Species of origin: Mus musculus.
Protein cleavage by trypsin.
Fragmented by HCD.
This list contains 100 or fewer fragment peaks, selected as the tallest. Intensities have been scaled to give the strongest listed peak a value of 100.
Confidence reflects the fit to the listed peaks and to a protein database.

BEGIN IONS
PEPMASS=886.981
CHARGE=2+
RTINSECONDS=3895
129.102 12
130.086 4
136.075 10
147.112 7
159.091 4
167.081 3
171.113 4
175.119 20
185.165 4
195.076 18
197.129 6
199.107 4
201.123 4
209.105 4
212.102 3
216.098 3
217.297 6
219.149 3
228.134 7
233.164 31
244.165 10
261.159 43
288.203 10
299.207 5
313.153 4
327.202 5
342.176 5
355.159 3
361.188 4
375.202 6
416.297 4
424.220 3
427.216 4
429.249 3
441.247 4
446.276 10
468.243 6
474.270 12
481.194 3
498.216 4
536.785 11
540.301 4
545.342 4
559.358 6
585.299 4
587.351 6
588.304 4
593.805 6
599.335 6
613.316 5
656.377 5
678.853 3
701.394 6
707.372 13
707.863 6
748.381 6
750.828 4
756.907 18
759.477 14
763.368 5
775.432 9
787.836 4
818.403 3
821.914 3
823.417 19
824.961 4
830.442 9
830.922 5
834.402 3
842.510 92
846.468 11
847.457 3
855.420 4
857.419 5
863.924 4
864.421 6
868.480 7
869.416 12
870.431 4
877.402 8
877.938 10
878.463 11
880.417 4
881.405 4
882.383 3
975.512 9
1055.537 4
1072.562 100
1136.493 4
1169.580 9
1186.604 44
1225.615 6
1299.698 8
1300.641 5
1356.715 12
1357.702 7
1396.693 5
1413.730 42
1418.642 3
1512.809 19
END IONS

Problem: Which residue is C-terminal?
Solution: R, arginine.

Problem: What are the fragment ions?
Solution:
175.119: y1
288.203: y2
416.297: y3
545.342: y4
775.432: y6
846.468: y7
975.512: y8
1072.562: y9
536.785: y9^2
1186.604: y10
593.805: y10^2
1299.698: y11
1356.715: y12
678.853: y12^2
1413.730: y13
707.372: y13^2
1512.809: y14
756.907: y14^2
830.442: y15^2
261.159: b2
474.270: b5
587.351: b6
701.394: b7
656.377: y5-H2O
1055.537: y9-NH3
1169.580: y10-NH3
585.299: y10-NH3^2
1396.693: y13-NH3
748.381: y14-NH3^2
821.914: y15-NH3^2
233.164: a2
446.276: a5
559.358: a6
878.463: prec-NH3^2
171.113: GL internal
212.102: NP internal
228.134: LN internal
327.202: VGGL internal
342.176: GGLN internal
361.188: FVGG internal

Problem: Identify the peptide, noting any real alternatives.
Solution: IFVGGLNPEATEEKIR
Conf.: near certain, 99%